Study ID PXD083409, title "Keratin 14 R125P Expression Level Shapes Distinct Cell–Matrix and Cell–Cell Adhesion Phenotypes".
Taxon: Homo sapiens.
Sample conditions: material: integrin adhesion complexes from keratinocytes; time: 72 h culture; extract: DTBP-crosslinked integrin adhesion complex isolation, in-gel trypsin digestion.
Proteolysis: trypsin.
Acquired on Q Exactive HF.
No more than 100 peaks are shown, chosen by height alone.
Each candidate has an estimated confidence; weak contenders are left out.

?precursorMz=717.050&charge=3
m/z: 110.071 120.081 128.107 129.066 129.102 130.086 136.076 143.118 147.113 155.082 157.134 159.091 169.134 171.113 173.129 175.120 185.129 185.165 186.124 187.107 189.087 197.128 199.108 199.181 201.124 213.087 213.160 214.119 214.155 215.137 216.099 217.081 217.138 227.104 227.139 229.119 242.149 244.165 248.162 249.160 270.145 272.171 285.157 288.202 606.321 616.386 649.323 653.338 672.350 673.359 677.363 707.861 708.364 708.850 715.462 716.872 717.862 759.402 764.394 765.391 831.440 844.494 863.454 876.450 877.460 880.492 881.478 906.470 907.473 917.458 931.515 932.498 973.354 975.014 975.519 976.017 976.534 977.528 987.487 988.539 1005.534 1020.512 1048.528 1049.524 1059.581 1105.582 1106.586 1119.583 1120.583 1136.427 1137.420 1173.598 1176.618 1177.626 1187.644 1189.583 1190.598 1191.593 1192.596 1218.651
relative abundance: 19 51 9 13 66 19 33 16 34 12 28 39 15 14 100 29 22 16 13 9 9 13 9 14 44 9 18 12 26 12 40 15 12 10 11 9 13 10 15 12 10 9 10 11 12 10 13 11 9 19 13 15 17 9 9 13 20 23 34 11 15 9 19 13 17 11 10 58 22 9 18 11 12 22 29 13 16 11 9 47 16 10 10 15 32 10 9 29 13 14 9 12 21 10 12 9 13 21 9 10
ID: SLSTVEDLKAEIVSASESRK [99%]
Modified residues: none | Monoisotopic mass: 2148.1274 Da | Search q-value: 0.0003 | Source protein: A-kinase anchor protein 9 (AKAP9, Q99996) | Species: Homo sapiens | Order taken from the database: S1-L2, T4-V5, E6-K9, S16-R19
Peak labels:
| m/z | ion |
|---|---|
| 129.102 | y1-H2O |
| 130.086 | y1-NH3 |
| 147.113 | y1 |
| 173.129 | a2 |
| 201.124 | b2 |
| 270.145 | b3-H2O |
| 606.321 | y5 |
| 677.363 | y6 |
| 764.394 | y7 |
| 765.391 | y7 iso1 |
| 831.440 | y15^2 |
| 863.454 | y8 |
| 931.515 | y17^2 |
| 975.014 | y18^2 |
| 975.519 | y18^2 iso1 |
| 976.017 | y18^2 iso2 |
| 1105.582 | y10 |
| 1106.586 | y10 iso1 |
| 1173.598 | b11 |
| 1176.618 | y11 |
| 1177.626 | y11 iso1 |